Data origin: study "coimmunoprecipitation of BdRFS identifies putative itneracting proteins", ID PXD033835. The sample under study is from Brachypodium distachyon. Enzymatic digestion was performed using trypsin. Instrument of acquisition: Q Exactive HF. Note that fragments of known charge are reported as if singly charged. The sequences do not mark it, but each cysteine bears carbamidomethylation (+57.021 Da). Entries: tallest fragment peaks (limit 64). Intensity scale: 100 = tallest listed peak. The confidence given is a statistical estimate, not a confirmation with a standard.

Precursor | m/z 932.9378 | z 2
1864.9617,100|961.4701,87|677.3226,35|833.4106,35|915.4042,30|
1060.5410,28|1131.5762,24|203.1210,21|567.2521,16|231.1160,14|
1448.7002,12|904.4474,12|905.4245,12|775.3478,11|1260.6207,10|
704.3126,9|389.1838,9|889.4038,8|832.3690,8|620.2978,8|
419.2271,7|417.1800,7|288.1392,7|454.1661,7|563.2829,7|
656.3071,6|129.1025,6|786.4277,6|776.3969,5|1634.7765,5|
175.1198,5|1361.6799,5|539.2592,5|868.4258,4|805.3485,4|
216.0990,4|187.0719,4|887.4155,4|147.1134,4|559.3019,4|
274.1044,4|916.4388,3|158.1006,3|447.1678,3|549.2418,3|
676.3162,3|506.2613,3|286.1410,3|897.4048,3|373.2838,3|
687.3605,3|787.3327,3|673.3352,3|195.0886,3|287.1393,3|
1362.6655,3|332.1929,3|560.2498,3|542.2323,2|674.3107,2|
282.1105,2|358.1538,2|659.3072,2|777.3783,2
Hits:
* MVGESTEAVGAGVGGGSSGQK - 0.99
Calculated mass: 1863.8633 Da | Precursor error: -1.2 ppm | Bond coverage: 18 of 20 | Measured neutral mass: 1863.861 Da | Stretches of unproven order: M1-V2, G19-Q20
Marked peaks: 129.1025 = y1-H2O, 147.1134 = y1, 187.0719 = internal GE, 203.1210 = a2, 231.1160 = b2, 274.1044 = internal GES, 286.1410 = internal VGE, 288.1392 = b3, 332.1929 = y3, 389.1838 = a4, 417.1800 = b4, 419.2271 = y4, 506.2613 = y5, 563.2829 = y6, 620.2978 = y7, 659.3072 = y8-H2O, 677.3226 = y8, 776.3969 = y9, 787.3327 = b8-H2O, 805.3485 = b8, 833.4106 = y10, 887.4155 = y11-NH3, 904.4474 = y11, 961.4701 = y12, 1060.5410 = y13, 1131.5762 = y14, 1260.6207 = y15, 1361.6799 = y16, 1448.7002 = y17, 1634.7765 = y19